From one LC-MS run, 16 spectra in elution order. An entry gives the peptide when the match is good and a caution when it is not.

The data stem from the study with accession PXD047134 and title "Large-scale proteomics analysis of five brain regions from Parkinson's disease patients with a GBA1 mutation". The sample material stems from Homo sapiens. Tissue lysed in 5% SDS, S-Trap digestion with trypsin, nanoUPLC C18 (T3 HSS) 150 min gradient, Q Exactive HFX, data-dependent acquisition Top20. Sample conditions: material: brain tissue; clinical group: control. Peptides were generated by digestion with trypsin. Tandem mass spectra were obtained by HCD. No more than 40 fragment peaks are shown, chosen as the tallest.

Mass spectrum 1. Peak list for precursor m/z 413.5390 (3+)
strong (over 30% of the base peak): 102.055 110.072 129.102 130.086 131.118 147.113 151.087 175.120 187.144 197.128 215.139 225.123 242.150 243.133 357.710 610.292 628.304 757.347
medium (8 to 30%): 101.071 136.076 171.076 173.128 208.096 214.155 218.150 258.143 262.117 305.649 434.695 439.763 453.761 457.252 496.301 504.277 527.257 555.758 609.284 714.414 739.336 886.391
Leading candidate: KQ(-17.03)LEETQHDK
Probability correct: 70%
Peak annotations: [(101.07, "immonium Q"), (102.06, "immonium E"), (110.07, "immonium H"), (129.10, "y1-H2O"), (130.09, "y1-NH3"), (147.11, "y1"), (305.65, "y5-H2O++"), (434.70, "y7-H2O++"), (527.26, "y4"), (555.76, "y9++"), (610.29, "y5-H2O"), (628.30, "y5"), (739.34, "y6-H2O"), (757.35, "y6"), (886.39, "y7")]

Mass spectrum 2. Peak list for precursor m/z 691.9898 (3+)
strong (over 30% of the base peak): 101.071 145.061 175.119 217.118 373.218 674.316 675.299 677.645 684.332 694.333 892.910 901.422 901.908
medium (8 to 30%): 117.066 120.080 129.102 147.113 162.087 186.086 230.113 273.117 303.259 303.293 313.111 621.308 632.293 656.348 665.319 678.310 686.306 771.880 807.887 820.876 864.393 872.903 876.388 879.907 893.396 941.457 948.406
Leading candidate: SGQGSDR(+0.98)GSGSRPGIEGDTPR
Probability correct: 75%
Peak annotations: [(101.07, "immonium Q"), (117.07, "a2"), (145.06, "b2"), (175.12, "y1"), (186.09, "internal GQ"), (273.12, "b3"), (313.11, "b4-NH3"), (373.22, "y3"), (621.31, "y12++"), (674.32, "y6"), (684.33, "y14-H2O++"), (686.31, "parent-NH3+++"), (771.88, "y15++"), (820.88, "y16-NH3++"), (864.39, "y17-NH3++"), (872.90, "y17++"), (892.91, "b19-H2O++"), (893.40, "b19-NH3++"), (901.42, "y18++"), (901.91, "b19++"), (941.46, "y9")]

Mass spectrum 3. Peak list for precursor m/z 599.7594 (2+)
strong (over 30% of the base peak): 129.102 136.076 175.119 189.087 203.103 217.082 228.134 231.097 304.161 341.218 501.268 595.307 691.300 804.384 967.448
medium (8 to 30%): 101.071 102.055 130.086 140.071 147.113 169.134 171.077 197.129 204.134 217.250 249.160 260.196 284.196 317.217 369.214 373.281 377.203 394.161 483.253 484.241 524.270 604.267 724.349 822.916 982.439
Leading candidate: SEEEEAFTEK
Probability correct: 99%
Calculated monoisotopic mass: 1197.5037 Da
Peak annotations: [(102.06, "immonium E"), (129.10, "y1-H2O"), (130.09, "y1-NH3"), (147.11, "y1"), (189.09, "a2"), (217.08, "b2"), (377.20, "y3"), (524.27, "y4"), (595.31, "y5"), (724.35, "y6"), (982.44, "y8")]

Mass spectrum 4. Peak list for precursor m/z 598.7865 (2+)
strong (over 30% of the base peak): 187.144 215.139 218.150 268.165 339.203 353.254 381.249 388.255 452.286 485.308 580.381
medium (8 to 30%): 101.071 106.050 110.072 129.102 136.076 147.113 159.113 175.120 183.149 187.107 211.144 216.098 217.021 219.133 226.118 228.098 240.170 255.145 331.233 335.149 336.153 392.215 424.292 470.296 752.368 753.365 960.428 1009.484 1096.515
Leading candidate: TLSQSSESGTLS
Probability correct: 65%
Peak annotations: [(101.07, "immonium Q"), (106.05, "y1"), (187.14, "a2"), (215.14, "b2"), (219.13, "y2"), (960.43, "b10-H2O")]

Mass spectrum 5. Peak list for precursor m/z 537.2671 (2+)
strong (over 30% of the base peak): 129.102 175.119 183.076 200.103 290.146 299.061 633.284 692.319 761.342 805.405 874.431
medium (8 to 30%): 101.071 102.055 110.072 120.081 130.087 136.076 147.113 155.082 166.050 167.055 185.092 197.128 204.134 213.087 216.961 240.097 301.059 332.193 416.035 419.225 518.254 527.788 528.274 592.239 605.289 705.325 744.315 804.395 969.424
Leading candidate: AQLQDLN(+0.98)DR
Probability correct: 99%
Calculated monoisotopic mass: 1072.5149 Da
Peak annotations: [(101.07, "immonium Q"), (175.12, "y1"), (183.08, "b2-NH3"), (200.10, "b2"), (290.15, "y2"), (518.25, "y4"), (633.28, "y5"), (744.32, "y6-NH3"), (761.34, "y6"), (874.43, "y7")]

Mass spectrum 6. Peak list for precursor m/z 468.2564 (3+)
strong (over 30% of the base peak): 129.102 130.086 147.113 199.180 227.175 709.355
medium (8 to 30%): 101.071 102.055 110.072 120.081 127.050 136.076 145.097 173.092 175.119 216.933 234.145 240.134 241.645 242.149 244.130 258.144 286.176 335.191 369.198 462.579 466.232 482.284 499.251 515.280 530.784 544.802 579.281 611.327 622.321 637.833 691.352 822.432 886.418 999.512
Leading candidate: KAN(+0.98)DRLDTVLEK
Probability correct: 80%
Peak annotations: [(102.06, "immonium E"), (129.10, "y1-H2O"), (130.09, "y1-NH3"), (147.11, "y1"), (258.14, "y2-H2O"), (286.18, "y5-H2O++"), (462.58, "parent-NH3+++"), (499.25, "b9-NH3++"), (544.80, "y9++"), (637.83, "y11++")]

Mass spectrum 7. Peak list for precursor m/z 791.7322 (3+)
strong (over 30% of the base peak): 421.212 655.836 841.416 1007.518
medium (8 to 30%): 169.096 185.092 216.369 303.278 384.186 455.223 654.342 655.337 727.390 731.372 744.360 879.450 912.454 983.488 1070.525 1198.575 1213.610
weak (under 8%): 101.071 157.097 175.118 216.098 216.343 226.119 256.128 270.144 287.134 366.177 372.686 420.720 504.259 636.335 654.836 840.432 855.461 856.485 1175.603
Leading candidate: LPSPTSAPQQPASQAAPPTQGQ(+0.98)GR
Probability correct: 45%
Next best: LPSPTSAPQQPASQAAPPTQ(+0.98)GQGR - 40%
The doubt is over which residue is modified.
Peak annotations under the best match: [(101.07, "immonium Q"), (157.10, "internal PS-CO"), (169.10, "internal AP"), (175.12, "y1"), (185.09, "internal PS"), (216.10, "internal SQ"), (226.12, "internal PQ"), (256.13, "internal SAP"), (287.13, "internal ASQ"), (372.69, "y7++"), (384.19, "internal SAPQ"), (421.21, "y8++"), (455.22, "internal PASQA"), (636.34, "b7-H2O"), (654.34, "b7"), (744.36, "y7"), (841.42, "y8"), (879.45, "b9"), (912.45, "y9"), (983.49, "y10"), (1007.52, "b10"), (1175.60, "b12"), (1198.58, "y12")]

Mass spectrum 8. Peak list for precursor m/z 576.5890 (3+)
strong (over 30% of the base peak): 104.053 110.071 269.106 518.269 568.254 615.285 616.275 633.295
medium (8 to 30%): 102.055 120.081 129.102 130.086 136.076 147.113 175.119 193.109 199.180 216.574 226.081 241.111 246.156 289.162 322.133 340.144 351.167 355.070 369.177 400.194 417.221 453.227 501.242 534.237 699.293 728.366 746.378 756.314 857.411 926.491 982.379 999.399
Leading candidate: no reliable match

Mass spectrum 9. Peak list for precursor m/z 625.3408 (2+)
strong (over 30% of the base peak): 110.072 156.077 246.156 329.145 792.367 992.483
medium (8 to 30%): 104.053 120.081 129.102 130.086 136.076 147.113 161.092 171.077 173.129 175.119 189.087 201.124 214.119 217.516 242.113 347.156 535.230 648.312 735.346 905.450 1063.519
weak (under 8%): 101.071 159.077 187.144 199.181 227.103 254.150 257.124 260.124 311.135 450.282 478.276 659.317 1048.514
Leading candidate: LLNHIMAVTTH
Probability correct: 80%
Peak annotations: [(104.05, "immonium M"), (110.07, "immonium H"), (156.08, "y1"), (199.18, "a2"), (257.12, "y2"), (450.28, "a4"), (478.28, "b4"), (659.32, "y6")]

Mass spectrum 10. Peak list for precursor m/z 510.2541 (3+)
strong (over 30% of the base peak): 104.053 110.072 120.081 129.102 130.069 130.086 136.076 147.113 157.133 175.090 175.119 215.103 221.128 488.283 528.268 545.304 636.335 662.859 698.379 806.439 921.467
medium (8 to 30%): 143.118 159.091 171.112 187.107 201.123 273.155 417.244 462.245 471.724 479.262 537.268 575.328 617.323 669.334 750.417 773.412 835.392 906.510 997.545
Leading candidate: IGSSLSYVNTTEEK via the M+1 peak
Probability correct: 20%
Next best: IGSSLSYVN(+0.98)TTEEK - 20%; VTPFYAVKC(+57.02)NDSK - 15%
Peak annotations under the best match: [(129.10, "y1-H2O"), (130.07, "y2-NH3++"), (130.09, "y1-NH3"), (136.08, "immonium Y"), (143.12, "a2"), (147.11, "y1"), (171.11, "b2"), (545.30, "b6"), (921.47, "b9")]

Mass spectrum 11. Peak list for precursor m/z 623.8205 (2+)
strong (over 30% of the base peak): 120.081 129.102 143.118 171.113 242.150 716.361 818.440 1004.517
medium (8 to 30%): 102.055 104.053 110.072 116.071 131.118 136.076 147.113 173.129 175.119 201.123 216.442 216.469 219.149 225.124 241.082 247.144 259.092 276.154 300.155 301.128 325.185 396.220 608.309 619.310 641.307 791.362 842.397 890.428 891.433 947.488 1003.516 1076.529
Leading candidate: AVEEPLNAFKE
Probability correct: 99%
Calculated monoisotopic mass: 1245.6241 Da
Peak annotations: [(102.06, "immonium E"), (120.08, "immonium F"), (143.12, "a2"), (171.11, "b2"), (276.15, "y2"), (300.16, "b3"), (325.19, "internal PLN"), (608.31, "y5"), (818.44, "y7"), (947.49, "y8"), (1076.53, "y9")]

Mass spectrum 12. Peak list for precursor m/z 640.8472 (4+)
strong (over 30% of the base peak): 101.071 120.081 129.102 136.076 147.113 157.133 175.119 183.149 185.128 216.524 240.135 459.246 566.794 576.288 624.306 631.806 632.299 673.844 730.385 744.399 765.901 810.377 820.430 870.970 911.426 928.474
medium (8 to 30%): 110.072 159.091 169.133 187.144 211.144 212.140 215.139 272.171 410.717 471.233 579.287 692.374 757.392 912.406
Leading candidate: LAAGHELQPLAIVDQ(+0.98)RPSSRASSR
Probability correct: 20%
Next best: LAAGHELQPLAIVDQRPSSR(+0.98)ASSR - 10%; LAAGHELQPLAIVDQR(+0.98)PSSRASSR - 10%
The doubt is over which residue is modified.
Peak annotations under the best match: [(101.07, "immonium Q"), (110.07, "immonium H"), (157.13, "a2"), (175.12, "y1"), (183.15, "internal PL-CO"), (185.13, "b2"), (211.14, "internal PL"), (410.72, "b8++"), (459.25, "b9++"), (566.79, "y10++"), (579.29, "b6"), (624.31, "y11++"), (673.84, "y12++"), (692.37, "b7"), (730.39, "y13++"), (757.39, "y14-NH3++"), (765.90, "y14++"), (820.43, "b8"), (870.97, "y16++")]

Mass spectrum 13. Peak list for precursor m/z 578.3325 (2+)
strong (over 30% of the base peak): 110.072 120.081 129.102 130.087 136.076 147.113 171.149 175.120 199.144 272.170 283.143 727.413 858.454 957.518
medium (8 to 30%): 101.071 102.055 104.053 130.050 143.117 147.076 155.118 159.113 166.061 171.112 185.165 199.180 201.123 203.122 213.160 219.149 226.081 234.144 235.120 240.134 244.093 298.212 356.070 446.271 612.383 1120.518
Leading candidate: VVVMN(+0.98)NILPR
Probability correct: 95%
Calculated monoisotopic mass: 1154.6482 Da
Peak annotations: [(104.05, "immonium M"), (171.15, "a2"), (175.12, "y1"), (199.14, "b2"), (272.17, "y2"), (298.21, "b3"), (612.38, "y5"), (727.41, "y6"), (858.45, "y7"), (957.52, "y8")]

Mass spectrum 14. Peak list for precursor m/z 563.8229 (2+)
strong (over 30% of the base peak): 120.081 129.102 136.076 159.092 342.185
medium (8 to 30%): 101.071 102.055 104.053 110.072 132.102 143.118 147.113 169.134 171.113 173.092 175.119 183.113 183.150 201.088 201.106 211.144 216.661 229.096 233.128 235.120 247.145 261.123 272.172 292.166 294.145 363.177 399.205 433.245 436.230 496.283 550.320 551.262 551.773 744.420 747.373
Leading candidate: AAPFQNILPR
Probability correct: 35%
Next best: LPLEDADIIK - 5%
Another sequence also explains some of the peaks.
Peak annotations under the best match: [(101.07, "immonium Q"), (120.08, "immonium F"), (175.12, "y1"), (272.17, "y2")]

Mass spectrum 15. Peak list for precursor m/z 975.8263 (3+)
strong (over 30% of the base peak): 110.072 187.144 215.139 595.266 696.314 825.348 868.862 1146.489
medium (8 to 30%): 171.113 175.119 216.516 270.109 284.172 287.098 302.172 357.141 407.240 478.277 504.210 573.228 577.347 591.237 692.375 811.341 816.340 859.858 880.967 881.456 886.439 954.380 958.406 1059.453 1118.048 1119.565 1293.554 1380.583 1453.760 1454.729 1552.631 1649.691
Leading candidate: AVVHAVDGTAEN(+0.98)GIHPLSSSEVDELIHK
Probability correct: 80%
Peak annotations: [(110.07, "immonium H"), (171.11, "b2"), (284.17, "y2"), (407.24, "b4"), (478.28, "b5"), (577.35, "b6"), (692.38, "b7"), (880.97, "y16++"), (1453.76, "y13")]

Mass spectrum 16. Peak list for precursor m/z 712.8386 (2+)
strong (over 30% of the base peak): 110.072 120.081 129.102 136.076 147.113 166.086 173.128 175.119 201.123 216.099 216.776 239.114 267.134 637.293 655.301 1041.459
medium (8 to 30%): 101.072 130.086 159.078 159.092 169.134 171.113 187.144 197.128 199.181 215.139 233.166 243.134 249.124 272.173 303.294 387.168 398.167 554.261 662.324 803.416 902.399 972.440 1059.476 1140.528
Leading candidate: THSVETPYGSVTF
Probability correct: 99%
Calculated monoisotopic mass: 1423.6620 Da
Peak annotations: [(110.07, "immonium H"), (120.08, "immonium F"), (136.08, "immonium Y"), (166.09, "y1"), (173.13, "internal VT-CO"), (201.12, "internal VT"), (239.11, "b2"), (249.12, "y2-H2O"), (267.13, "y2"), (554.26, "b5"), (637.29, "b6-H2O"), (655.30, "b6"), (662.32, "y12++"), (972.44, "b9"), (1041.46, "b10-H2O"), (1059.48, "b10"), (1140.53, "b11-H2O")]